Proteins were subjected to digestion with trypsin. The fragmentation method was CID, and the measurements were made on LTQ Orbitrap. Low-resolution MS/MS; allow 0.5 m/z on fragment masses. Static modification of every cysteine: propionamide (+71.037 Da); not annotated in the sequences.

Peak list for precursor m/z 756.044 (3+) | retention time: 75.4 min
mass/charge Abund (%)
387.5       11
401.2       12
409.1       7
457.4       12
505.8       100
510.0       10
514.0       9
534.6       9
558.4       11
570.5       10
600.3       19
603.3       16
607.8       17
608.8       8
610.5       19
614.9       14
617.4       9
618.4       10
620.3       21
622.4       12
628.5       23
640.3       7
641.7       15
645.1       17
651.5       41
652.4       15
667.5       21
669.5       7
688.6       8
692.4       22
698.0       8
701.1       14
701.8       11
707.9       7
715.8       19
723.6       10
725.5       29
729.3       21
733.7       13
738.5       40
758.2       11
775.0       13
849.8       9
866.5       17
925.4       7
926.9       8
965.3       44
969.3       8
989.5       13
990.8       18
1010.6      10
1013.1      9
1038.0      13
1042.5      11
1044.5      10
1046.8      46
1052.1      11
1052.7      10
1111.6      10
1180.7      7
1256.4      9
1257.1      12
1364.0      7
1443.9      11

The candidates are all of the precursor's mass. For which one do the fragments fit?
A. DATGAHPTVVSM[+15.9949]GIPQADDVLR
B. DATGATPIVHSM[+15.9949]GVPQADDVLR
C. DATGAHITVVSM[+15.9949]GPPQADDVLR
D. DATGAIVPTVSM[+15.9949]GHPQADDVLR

DATGAHITVVSM[+15.9949]GPPQADDVLR (C). Looking at matched b and y ions, we get 10 for A, 10 for B, 20 for C and 10 for D.

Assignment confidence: almost certain, 99%
Peak identities: y3 (387.5), y7^2+ (409.1), y8^2+ (457.4), y9^2+ (505.8), y10^2+ (534.6), b12^2+ or y5-17 (600.3), y11^2+ (607.8), y5 (617.4), y12^2+ (651.5), y13^2+ (701.1), b9 (866.5), b10 (965.3), y9 (1010.6), b21^2+ (1046.8), b11 (1052.7), b13 (1256.4)